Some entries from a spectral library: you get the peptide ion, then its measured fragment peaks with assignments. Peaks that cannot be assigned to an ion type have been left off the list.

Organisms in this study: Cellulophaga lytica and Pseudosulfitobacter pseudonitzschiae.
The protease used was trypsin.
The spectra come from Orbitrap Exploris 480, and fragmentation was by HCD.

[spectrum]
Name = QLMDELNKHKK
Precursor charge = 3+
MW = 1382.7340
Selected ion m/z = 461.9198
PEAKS
101.071: 7 (a1)
104.053: 43 (M immonium)
110.072: 6 (H immonium)
129.102: 60 (y1-H2O)
130.086: 16 (y1-NH3)
147.113: 29 (y1)
214.155: 19 (a2)
224.140: 11 (b2-H2O)
225.124: 7 (b2-NH3)
243.145: 5 (int(NK))
245.078: 11 (int(DE))
247.075: 9 (int(MD))
266.161: 16 (int(KH))
275.208: 15 (y2)
327.707: 7 (y5++)
376.119: 8 (int(MDE))
381.538: 7 (y9+++)
384.248: 18 (y6++)
394.256: 6 (y3-H2O)
412.267: 23 (y3)
439.764: 17 (y7-H2O++)
448.770: 28 (y7++)
455.915: 99 (precursor-H2O+++)
470.206: 21 (b4-H2O)
497.275: 12 (y8-H2O++)
497.771: 14 (y8-NH3++)
506.284: 89 (y8++)
540.366: 9 (y4)
562.797: 15 (y9-H2O++)
571.804: 100 (y9++)
599.249: 23 (b5-H2O)
610.319: 15 (b10-H2O++)
610.813: 15 (b10-NH3++)
619.319: 13 (b10++)
619.822: 15 (b10++ 13C)
628.347: 11 (y10++)
654.404: 21 (y5)
712.333: 6 (b6-H2O)
767.491: 9 (y6)
826.382: 5 (b7-H2O)
896.533: 7 (y7)
ID confidence: 99%

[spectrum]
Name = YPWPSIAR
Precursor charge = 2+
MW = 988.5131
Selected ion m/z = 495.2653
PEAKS
136.076: 16 (Y immonium)
159.092: 16 (W immonium)
175.119: 4 (y1)
233.129: 15 (a2)
256.145: 14 (int(PW-CO))
261.124: 12 (b2)
272.166: 4 (y5++)
284.139: 19 (int(PW))
356.692: 4 (y6-NH3++)
359.239: 2 (y3)
365.206: 3 (y6++)
413.732: 14 (y7++)
446.273: 4 (y4)
526.300: 3 (y5-NH3)
543.325: 100 (y5)
711.394: 1 (y6-H2O)
712.384: 2 (y6-NH3)
729.405: 34 (y6)
826.459: 10 (y7)
ID confidence: 99%

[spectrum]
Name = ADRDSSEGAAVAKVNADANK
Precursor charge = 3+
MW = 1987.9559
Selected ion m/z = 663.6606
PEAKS
129.102: 100 (y1-H2O)
147.113: 35 (y1)
200.141: 16 (int(AK))
315.169: 17 (y3-NH3)
332.195: 27 (y3)
430.229: 20 (y8++)
445.183: 34 (b9++)
480.706: 30 (b10++)
515.290: 17 (y10++)
530.235: 18 (b11++)
601.642: 21 (y18+++)
632.297: 30 (y6)
657.983: 39 (precursor-NH3+++)
679.343: 23 (b14++)
731.373: 44 (y7)
736.348: 20 (b15++)
818.338: 19 (b8)
829.404: 33 (b17++)
859.466: 26 (y8)
889.362: 26 (b9)
930.506: 49 (y9)
960.405: 79 (b10)
1059.484: 39 (b11)
1130.519: 56 (b12)
ID confidence: 99%

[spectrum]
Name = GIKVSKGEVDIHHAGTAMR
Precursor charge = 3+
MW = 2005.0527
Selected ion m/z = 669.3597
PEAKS
110.071: 39 (H immonium)
143.118: 35 (a2)
175.120: 17 (y1)
372.184: 50 (y7++)
440.716: 30 (y8++)
485.305: 13 (b5)
497.256: 67 (y9++)
535.264: 38 (y5)
606.305: 72 (y6)
612.655: 50 (y17+++)
697.337: 63 (y13++)
700.894: 21 (b13++)
743.364: 76 (y7)
761.385: 28 (y14++)
796.398: 20 (y15-NH3++)
804.899: 100 (y15++)
854.437: 50 (y16++)
854.933: 73 (y16++ 13C)
880.425: 22 (y8)
1013.563: 26 (b10)
1126.657: 15 (b11)
1263.716: 14 (b12)
ID confidence: 99%

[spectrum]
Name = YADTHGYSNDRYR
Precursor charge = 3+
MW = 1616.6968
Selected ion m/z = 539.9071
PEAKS
110.071: 9 (H immonium)
112.087: 4 (R-NH3 immonium)
136.076: 100 (Y immonium)
159.076: 12 (int(AD-CO))
175.120: 16 (y1)
187.071: 6 (int(AD))
207.113: 54 (a2)
235.109: 16 (b2)
239.114: 6 (int(TH))
350.133: 6 (b3)
423.529: 30 (y10+++)
461.874: 23 (y11+++)
485.552: 33 (y12+++)
487.231: 8 (y7++)
494.285: 8 (y3)
515.738: 51 (y8++)
533.904: 9 (precursor-H2O+++)
534.232: 25 (precursor-NH3+++)
575.760: 13 (y9-NH3++)
584.268: 58 (y9++)
634.791: 53 (y10++)
683.294: 10 (y11-H2O++)
683.801: 16 (y11-NH3++)
692.305: 84 (y11++)
719.313: 7 (y12-NH3++)
723.343: 6 (y5)
727.826: 69 (y12++)
1013.454: 6 (y8-NH3)
ID confidence: 99%

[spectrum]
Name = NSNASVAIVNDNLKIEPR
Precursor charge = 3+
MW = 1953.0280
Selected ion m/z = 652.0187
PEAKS
174.087: 38 (a2)
175.119: 21 (y1)
202.082: 77 (b2)
258.145: 32 (int(ASV))
272.172: 94 (y2)
299.098: 16 (b3-NH3)
316.125: 26 (b3)
387.164: 28 (b4)
401.215: 31 (y3)
514.299: 26 (y4)
549.799: 29 (y9++)
599.333: 67 (y10++)
642.395: 28 (y5)
655.876: 47 (y11++)
691.395: 100 (y12++)
740.930: 40 (y13++)
784.447: 48 (y14++)
819.964: 22 (y15++)
869.527: 21 (y7)
890.458: 19 (b17++)
984.553: 19 (y8)
1098.593: 75 (y9)
1197.660: 71 (y10)
1310.745: 21 (y11)
ID confidence: 99%